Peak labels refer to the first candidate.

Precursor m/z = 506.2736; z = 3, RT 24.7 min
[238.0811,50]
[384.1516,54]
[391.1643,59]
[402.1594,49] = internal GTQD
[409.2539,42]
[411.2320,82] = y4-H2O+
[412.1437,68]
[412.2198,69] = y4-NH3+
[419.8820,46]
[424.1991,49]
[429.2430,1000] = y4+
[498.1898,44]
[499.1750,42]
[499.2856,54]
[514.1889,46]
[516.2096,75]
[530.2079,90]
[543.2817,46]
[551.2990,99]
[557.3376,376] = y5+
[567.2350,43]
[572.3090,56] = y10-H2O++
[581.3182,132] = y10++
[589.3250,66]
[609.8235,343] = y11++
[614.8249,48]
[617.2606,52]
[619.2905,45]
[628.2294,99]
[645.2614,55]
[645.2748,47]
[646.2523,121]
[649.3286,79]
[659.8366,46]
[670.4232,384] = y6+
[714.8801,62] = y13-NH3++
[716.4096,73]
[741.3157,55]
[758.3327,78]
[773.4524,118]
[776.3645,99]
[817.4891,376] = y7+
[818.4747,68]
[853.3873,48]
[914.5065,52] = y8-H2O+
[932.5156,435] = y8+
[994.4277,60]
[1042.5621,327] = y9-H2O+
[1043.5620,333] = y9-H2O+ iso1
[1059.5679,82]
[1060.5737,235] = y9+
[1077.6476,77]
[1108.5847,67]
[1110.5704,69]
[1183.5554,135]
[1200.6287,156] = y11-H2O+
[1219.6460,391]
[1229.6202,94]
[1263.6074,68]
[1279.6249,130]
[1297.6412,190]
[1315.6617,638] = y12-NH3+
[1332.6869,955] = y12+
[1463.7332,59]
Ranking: {"ALNGTQDFIKPNAK": "99%"}
Formula: C67H109N19O21; Mass error: -3.7 ppm; Share of listed intensity explained: 63%; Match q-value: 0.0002; Protein match: Aminotransferase (CCNA_01603, A0A0H3C8I0); Location: 283-296; Organism: Caulobacter vibrioides; Specificity: one end was not made by the enzyme

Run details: The biological source of the sample is Caulobacter vibrioides NA1000. Conditions of this sample: strain: NA1000; medium: PYE. Proteolysis: trypsin. Instrument: timsTOF Pro.